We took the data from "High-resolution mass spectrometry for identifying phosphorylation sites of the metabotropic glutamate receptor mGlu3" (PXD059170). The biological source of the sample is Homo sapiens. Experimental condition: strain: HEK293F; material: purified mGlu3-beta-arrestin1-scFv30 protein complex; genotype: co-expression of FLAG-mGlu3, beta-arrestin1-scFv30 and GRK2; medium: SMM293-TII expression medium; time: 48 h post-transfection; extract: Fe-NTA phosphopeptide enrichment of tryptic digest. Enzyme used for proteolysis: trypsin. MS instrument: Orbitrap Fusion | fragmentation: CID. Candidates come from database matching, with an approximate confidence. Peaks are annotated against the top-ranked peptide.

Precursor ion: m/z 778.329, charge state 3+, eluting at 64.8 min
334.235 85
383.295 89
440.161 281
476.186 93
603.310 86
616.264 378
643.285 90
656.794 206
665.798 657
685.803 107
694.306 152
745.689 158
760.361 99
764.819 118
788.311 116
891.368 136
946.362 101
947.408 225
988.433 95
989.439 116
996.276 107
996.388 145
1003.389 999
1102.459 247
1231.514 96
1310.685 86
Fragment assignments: 440.161 is y4 | 946.362 is y8 | 1003.389 is y9 | 788.311 is b6 | 988.433 is b8 | 1102.459 is b9 | 1231.514 is b10 | 616.264 is b10 2+ | 665.798 is b11 2+ | 694.306 is b12 2+ | 947.408 is b16 2+ | 764.819 is y14-NH3 2+ | 656.794 is b11-H2O 2+ | 685.803 is b12-NH3 2+ | 989.439 is b8 isotope
Interpretation: REDEEESLNEVGYDDIGGC(triox)R
How sure: 35%
Precursor neutral mass: 2331.965 Da